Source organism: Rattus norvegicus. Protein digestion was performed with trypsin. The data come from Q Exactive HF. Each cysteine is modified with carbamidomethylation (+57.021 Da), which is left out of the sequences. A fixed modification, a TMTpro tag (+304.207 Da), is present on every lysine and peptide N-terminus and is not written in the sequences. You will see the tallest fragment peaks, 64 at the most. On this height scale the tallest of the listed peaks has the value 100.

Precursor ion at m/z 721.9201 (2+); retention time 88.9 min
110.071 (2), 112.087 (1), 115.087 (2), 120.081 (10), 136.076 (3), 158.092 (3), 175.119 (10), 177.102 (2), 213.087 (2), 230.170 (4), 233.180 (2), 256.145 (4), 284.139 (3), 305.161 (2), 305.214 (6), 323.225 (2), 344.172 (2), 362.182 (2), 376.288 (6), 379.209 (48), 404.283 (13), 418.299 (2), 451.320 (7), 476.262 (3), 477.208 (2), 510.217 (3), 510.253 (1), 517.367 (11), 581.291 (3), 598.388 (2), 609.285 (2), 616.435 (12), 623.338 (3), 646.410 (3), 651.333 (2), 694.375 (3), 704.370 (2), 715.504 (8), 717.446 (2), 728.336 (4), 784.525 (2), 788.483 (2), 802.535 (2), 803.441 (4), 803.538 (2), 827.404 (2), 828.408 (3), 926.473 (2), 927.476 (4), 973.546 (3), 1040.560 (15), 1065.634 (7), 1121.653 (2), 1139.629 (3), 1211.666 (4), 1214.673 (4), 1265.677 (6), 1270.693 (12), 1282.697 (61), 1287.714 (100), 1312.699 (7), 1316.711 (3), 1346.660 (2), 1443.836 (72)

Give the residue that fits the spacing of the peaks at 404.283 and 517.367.
Between the peaks lies a gap of 113.084, matching leucine or isoleucine (L/I), for which the residue mass is 113.084.

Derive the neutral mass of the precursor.
1441.826 Da [(m/z − 1.00728) × 2].

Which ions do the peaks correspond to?
112.09  immonium R-NH3
120.08  immonium F
158.09  y1-NH3
175.12  y1
305.16  y2-NH3
305.21  whole tag
362.18  y3-NH3
376.29  a1
379.21  y3
404.28  b1
477.21  y4-NH3
517.37  b2
616.44  b3
715.50  b4
728.34  y6
784.53  b5-H2O
802.54  b5
827.40  y7
926.47  y8
1121.65  b8

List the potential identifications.
VLVVSFDGFR
Match confidence: high, 99%

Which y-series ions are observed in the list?
y1, y3, y6, y7 and y8.

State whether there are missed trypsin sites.
None.